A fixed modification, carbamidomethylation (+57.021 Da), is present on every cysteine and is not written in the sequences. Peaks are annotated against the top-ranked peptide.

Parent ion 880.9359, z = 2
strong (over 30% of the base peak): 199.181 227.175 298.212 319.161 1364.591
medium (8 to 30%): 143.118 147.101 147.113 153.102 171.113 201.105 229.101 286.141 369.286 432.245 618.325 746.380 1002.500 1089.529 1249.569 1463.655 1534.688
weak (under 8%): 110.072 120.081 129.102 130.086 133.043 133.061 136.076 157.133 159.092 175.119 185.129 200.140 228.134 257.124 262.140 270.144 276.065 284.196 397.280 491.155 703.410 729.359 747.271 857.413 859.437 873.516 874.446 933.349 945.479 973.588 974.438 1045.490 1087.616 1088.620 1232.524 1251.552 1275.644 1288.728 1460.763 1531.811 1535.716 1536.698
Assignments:
y1 +K 147.113
y2 +D 262.140
y3 +G 319.161
y4 +L 432.245
y5 +W 618.325
y6 +Q 746.380
y7 +Q 874.446
y8 +A 945.479
y9 +G 1002.500
y10 +S 1089.529
y11 +C 1249.569
y12 +D 1364.591
y13 +V 1463.655
y14 +A 1534.688
b2 +LL 227.175
b3 +A 298.212
b4 +V 397.280
y1-H2O 129.102
y1-NH3 130.086
y6-NH3 729.359
y7-NH3 857.413
a2 199.181
a4 369.286
int(AV-CO) 143.118
int(LA-CO) 157.133
int(AV) 171.113
int(LA) 185.129
int(QQ) 257.124
int(DC) 276.065
int(LAV) 284.196
int(AVD) 286.141
Imm-C(cam) 133.043
Imm-W 159.092
Peptide call: LLAVDCSGAQQWLGDK (high)
Elemental formula: C76H121N21O25S | Theoretical neutral mass: 1759.8563 Da | Cleavages seen: 14 of 15 | Protein: Dynein axonemal heavy chain 7 (CHLRE_05g244250v5, A0A2K3DSC5) | Residues: 832-847 | Taxon: Chlamydomonas reinhardtii

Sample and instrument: Taxonomy: Chlamydomonas reinhardtii. Experimental condition: strain: 21gr (CC-1690, mt+); genotype: wild type; material: cilia. The proteins underwent trypsin digestion. Recorded with HCD fragmentation (instrument: Q Exactive HF).